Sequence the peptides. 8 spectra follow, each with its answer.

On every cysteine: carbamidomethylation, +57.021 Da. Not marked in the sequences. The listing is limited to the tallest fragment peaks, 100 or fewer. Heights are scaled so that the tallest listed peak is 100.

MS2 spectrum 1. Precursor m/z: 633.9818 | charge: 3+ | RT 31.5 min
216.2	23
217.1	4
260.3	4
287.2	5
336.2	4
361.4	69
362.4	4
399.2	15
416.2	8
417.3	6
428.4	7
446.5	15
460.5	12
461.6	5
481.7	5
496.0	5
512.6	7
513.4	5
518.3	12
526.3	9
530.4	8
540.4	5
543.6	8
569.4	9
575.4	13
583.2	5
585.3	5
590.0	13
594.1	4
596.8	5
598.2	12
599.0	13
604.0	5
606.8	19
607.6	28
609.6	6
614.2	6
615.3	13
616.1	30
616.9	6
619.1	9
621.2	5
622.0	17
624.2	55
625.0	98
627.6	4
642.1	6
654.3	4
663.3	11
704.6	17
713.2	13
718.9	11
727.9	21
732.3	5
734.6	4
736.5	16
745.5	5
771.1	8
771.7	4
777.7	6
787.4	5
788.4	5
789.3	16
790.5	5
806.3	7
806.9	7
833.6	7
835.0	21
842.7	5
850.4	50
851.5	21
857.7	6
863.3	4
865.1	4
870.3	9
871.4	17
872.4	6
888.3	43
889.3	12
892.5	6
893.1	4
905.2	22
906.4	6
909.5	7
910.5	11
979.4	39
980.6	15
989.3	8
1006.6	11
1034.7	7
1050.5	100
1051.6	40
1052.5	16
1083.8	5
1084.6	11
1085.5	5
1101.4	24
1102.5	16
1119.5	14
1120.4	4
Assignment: VVHVTSLEDSEEEGTLR
Certainty: 90%
Modifications: none | Calculated mass: 1898.9222 Da | Share of listed intensity explained: 10%
Matched peaks: b3 336.2 | y9 2+ or b5-H2O 518.3 | y5 575.4 | b11-H2O 2+ 590.0 | b11 2+ 599.0 | b12 2+ 663.3 | y6 704.6 | b13-H2O 2+ 718.9 | b13 2+ 727.9 | b7 736.5 | b15 2+ 806.9

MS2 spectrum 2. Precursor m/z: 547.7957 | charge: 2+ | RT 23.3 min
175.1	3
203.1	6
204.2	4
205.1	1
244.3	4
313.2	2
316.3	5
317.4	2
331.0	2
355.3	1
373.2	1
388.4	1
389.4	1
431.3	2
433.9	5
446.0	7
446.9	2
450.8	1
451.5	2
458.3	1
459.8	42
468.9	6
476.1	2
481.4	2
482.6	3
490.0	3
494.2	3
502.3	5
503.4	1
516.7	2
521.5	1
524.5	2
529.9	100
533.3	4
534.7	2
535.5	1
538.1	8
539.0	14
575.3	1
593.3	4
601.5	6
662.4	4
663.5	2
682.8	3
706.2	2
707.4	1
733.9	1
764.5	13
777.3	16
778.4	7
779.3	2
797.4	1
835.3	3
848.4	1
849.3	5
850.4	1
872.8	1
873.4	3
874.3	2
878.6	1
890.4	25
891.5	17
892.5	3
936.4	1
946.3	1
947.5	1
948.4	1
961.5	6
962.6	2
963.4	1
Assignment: ASTAYVNAIGK
Certainty: 99%
Modifications: none | Calculated mass: 1093.5768 Da | Share of listed intensity explained: 27%
Matched peaks: y2 204.2 | b4-H2O 313.2 | y9-H2O 2+ 459.8 | y9 2+ 468.9 | b5 494.2 | y5 502.3 | y5 13C 503.4 | prec-H2O 2+ 539.0 | b6 593.3 | y6 601.5 | y7 764.5 | b9-H2O 873.4 | b9-H2O 13C 874.3

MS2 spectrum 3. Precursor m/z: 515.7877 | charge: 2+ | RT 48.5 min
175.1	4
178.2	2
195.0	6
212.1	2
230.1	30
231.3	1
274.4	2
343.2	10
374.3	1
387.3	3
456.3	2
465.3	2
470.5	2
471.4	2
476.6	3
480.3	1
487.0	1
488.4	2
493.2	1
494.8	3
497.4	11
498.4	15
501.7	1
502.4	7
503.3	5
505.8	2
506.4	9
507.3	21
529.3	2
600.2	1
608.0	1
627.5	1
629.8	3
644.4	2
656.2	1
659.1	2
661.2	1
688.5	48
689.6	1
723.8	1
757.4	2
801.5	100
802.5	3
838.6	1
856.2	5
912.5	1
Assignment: TQIWDLVR
Certainty: 99%
Modifications: none | Calculated mass: 1029.5607 Da | Share of listed intensity explained: 65%
Matched peaks: y1 175.1 | b2 230.1 | y2 274.4 | b3 343.2 | y3 387.3 | y7 2+ 465.3 | y4 502.4 | b5 644.4 | y5 688.5 | y5 13C 689.6 | y6 801.5 | y6 13C 802.5

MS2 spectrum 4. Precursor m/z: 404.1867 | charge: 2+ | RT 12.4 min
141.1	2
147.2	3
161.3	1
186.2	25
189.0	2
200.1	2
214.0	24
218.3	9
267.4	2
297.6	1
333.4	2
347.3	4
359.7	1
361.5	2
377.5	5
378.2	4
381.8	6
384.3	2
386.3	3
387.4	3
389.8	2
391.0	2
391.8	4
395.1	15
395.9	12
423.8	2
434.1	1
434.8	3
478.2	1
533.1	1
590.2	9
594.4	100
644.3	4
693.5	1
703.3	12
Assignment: NVCTDAK
Certainty: 99%
Modifications: only the fixed ones | Calculated mass: 806.3593 Da | Share of listed intensity explained: 71%
Matched peaks: y1 147.2 | a2 186.2 | b2 214.0 | y2 218.3 | y3 333.4 | y6 2+ 347.3 | prec-H2O 2+ 395.1 | b5 590.2 | y5 594.4 | b6-NH3 644.3

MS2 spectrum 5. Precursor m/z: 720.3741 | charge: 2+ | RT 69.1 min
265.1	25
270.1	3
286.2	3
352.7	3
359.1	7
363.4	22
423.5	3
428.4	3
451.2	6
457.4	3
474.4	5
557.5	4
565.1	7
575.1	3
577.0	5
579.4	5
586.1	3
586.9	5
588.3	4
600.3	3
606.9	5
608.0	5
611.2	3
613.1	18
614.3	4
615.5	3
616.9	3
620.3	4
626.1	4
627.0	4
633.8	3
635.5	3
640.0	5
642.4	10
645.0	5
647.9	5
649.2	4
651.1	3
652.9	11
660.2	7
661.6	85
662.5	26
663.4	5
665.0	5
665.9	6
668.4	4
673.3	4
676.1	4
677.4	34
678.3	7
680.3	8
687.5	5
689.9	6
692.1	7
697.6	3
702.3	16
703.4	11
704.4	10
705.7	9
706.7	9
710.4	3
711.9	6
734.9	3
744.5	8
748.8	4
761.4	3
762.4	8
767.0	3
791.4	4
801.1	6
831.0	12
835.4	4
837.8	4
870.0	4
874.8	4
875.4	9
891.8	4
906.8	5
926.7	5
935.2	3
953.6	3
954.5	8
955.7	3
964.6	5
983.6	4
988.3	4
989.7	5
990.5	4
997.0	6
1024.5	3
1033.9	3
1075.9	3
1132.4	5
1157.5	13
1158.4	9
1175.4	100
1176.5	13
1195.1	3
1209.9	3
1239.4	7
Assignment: EAGIDYLLNSVFV
Certainty: 99%
Modifications: none | Calculated mass: 1438.7344 Da | Share of listed intensity explained: 26%
Matched peaks: y2 265.1 | y4 451.2 | y5 565.1 | b6 649.2 | b7 762.4 | y7 791.4 | b8 875.4 | y8 954.5 | b11-H2O 1157.5 | b11-H2O 13C 1158.4 | b11 1175.4 | b11 13C 1176.5

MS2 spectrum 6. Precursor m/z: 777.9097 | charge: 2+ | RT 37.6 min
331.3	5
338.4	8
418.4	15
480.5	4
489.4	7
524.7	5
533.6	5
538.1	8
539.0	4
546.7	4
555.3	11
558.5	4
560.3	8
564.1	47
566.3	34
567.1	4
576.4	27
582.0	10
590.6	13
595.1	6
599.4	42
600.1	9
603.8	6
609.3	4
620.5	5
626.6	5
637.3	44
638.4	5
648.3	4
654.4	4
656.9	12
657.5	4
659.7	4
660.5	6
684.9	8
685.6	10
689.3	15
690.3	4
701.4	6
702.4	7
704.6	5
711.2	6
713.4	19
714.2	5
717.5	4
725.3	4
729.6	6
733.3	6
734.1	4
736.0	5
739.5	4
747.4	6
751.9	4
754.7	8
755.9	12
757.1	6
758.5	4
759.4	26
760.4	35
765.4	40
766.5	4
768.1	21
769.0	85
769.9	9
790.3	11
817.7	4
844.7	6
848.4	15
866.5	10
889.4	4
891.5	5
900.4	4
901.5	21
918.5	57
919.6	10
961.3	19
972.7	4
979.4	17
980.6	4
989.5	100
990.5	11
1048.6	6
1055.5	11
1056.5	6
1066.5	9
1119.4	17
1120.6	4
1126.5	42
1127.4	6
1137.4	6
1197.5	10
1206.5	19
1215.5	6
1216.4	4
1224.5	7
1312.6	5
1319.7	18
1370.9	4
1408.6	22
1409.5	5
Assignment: [Acetyl]-SLDAHAQTLSASLAK
Certainty: 99%
Modifications: acetylation on the N-terminus | Calculated mass: 1553.8049 Da | Share of listed intensity explained: 69%
Matched peaks: y3 331.3 | y4 418.4 | y5 489.4 | y11 2+ 564.1 | b5 566.3 | b5 13C 567.1 | y6 576.4 | y12 2+ 599.4 | a6 609.3 | b6 637.3 | b6 13C 638.4 | y13 2+ 656.9 | y7 689.3 | y7 13C 690.3 | y14 2+ 713.4 | b7-H2O 747.4 | b7 765.4 | b7 13C 766.5 | prec-H2O 2+ 769.0 | y8 790.3 | b8-H2O 848.4 | b8 866.5 | y9-H2O 900.4 | y9-NH3 901.5 | y9 918.5 | y9 13C 919.6 | b9-H2O 961.3 | b9 979.4 | b9 13C 980.6 | y10 989.5 | y10 13C 990.5 | b10-H2O 1048.6 | b10 1066.5 | b11-H2O 1119.4 | y11 1126.5 | y11 13C 1127.4 | b11 1137.4 | y12 1197.5 | b12-H2O 1206.5 | b12 1224.5 | y13 1312.6 | b13-H2O 1319.7 | b14 1408.6 | b14 13C 1409.5

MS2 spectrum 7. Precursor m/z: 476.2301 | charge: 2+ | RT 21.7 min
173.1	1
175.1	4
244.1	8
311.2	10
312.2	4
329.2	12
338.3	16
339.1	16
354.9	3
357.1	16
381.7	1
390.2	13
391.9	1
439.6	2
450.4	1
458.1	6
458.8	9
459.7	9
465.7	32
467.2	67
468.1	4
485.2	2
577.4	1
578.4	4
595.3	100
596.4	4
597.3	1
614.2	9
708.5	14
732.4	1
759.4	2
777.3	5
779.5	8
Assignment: GDALQEYR
Certainty: 99%
Modifications: none | Calculated mass: 950.4458 Da | Share of listed intensity explained: 60%
Matched peaks: y1 175.1 | b3 244.1 | a4 329.2 | y2 338.3 | b4-H2O 339.1 | y5 2+ 354.9 | b4 357.1 | y6 2+ 390.2 | b5 485.2 | y4-NH3 578.4 | y4 595.3 | b6 614.2 | y5 708.5 | b7-H2O 759.4 | b7 777.3 | y6 779.5

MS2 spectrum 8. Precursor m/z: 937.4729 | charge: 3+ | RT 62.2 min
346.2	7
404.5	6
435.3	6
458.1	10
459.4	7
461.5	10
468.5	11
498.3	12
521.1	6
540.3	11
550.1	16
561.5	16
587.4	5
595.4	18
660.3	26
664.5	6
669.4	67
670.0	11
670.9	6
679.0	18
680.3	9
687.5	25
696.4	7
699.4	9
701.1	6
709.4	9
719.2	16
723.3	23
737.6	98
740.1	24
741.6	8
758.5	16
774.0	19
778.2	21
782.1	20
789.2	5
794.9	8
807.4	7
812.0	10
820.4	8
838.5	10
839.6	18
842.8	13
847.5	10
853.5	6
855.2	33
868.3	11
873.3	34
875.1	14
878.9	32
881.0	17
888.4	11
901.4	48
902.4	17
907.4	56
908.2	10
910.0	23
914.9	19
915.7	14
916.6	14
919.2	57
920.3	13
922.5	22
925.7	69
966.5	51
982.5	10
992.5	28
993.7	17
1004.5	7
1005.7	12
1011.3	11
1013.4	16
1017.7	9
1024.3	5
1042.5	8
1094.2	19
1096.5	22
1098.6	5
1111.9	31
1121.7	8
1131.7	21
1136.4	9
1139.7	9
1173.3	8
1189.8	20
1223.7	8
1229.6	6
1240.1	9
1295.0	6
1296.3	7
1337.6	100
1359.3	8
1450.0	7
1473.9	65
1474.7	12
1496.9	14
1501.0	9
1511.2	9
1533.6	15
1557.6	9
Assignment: VPFLGLHYFDGAGVPTFLTGTSEADAK
Certainty: 90%
Modifications: none | Calculated mass: 2809.3963 Da | Share of listed intensity explained: 31%
Matched peaks: b10 2+ 595.4 | y13 2+ 669.4 | b13-H2O 2+ 679.0 | y14 2+ 719.2 | b14 2+ 737.6 | y8 778.2 | b17 2+ 910.0 | b18 2+ 966.5 | y10 992.5 | y20 2+ 1024.3 | b21 2+ 1096.5 | b22 2+ or y11 1139.7 | y12-NH3 1223.7 | y13 1337.6 | b14 1473.9 | b14 13C 1474.7

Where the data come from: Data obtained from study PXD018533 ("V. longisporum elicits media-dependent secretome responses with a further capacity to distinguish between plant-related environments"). The sample was obtained from Verticillium longisporum. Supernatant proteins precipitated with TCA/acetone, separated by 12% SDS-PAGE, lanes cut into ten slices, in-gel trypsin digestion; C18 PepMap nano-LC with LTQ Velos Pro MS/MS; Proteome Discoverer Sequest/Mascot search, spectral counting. Sample conditions: strain: Vl43; material: culture supernatant (exoproteome); medium: simulated xylem medium; time: 4 days in test medium after 4 days pre-culture. Proteins were cut into peptides with trypsin. Instrument = LTQ Orbitrap Velos; fragmentation = CID. The fragment scans are low resolution (about ±0.5 m/z).